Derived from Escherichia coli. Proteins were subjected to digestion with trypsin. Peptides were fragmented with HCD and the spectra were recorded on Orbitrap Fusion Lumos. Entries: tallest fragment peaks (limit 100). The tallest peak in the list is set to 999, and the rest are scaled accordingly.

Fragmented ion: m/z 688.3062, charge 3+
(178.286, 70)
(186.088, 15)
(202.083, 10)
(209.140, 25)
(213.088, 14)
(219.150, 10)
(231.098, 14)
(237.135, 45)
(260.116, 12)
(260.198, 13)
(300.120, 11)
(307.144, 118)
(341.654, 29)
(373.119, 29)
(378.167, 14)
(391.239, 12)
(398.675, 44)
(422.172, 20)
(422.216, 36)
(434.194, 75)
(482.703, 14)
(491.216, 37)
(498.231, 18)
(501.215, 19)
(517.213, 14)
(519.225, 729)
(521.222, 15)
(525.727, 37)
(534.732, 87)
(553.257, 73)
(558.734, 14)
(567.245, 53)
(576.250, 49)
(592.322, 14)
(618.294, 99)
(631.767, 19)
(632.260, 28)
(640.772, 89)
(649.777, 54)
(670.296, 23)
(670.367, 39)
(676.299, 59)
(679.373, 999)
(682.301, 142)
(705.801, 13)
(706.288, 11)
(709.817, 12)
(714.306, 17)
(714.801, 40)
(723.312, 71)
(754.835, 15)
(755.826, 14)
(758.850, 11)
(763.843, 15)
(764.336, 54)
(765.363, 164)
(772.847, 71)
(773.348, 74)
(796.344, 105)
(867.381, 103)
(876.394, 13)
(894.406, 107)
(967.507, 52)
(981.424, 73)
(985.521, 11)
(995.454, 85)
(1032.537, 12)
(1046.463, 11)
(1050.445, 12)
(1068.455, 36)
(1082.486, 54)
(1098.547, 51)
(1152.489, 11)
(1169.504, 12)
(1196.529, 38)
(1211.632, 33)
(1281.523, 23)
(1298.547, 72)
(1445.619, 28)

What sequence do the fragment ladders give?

The precursor m/z of 688.3062 at charge 3+ translates to a neutral mass of 2061.897 Da.

y series | from C-terminus | start H2O + H+ (19.018):
y2 307.144: +288.126 = a gap consistent with C(+57.02) + K
y3 422.172: +115.028 = D
y4 519.225: +97.053 = P
y5 618.294: +99.069 = V
y6 765.363: +147.069 = F
y7 894.406: +129.043 = E
y8 995.454: +101.048 = T
y9 1082.486: +87.032 = S
y10 1196.529: +114.043 = N
Spacing between the final y ion and MH+: 866.38 = a gap, not read here

Reading from the N-terminal end, the b series starts at a proton (1.007):
b2 237.135: +236.128 = a gap consistent with H + V
b4 422.216: +185.081 = a gap consistent with A + N, or G + Q
b5 553.257: +131.041 = M
b6 682.301: +129.044 = E
b7 796.344: +114.043 = N
b8 867.381: +71.037 = A
b9 981.424: +114.043 = N
b10 1068.455: +87.031 = S
b11 1169.504: +101.049 = T
b12 1298.547: +129.043 = E
b13 1445.619: +147.072 = F

Result: {236.128}{185.081}MENANSTEFVPD{288.126}, incomplete where a mass is shown.

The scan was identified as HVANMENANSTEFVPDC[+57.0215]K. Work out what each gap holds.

HV weighs 236.127, for the gap of 236.128.
AN weighs 185.080, for the gap of 185.081.
C[+57.0215]K weighs 288.126, for the gap of 288.126.
Peptide mass: 2061.888 Da (calculated).

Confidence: 0.99
Peak annotations: 186.09: int. AN, 202.08: int. NS, 209.14: a2, 213.09: int. PD, 231.10: int. TE, 237.14: b2, 260.12: y4++, 307.14: y2, 341.65: b6++, 373.12: int. PDC[+57.0215], 378.17: int. TEF, 398.68: b7++, 422.17: y3, 422.22: b4, 434.19: b8++, 482.70: b9-NH3++, 491.22: b9++, 498.23: y8++, 501.22: y4-H2O, 519.23: y4, 525.73: b10-H2O++, 534.73: b10++, 553.26: b5, 576.25: b11-H2O++, 618.29: y5, 640.77: b12-H2O++, 649.78: b12++, 682.30: b6, 714.31: b13-H2O++, 714.80: b13-NH3++, 723.31: b13++, 755.83: y13++, 763.84: b14-H2O++, 764.34: b14-NH3++, 765.36: y6, 772.85: b14++, 773.35: b14++ 13C, 796.34: b7, 867.38: b8, 876.39: y7-H2O, 894.41: y7, 981.42: b9, 995.45: y8, 1050.45: b10-H2O, 1068.46: b10, 1082.49: y9, 1169.50: b11, 1196.53: y10, 1281.52: b12-NH3, 1298.55: b12, 1445.62: b13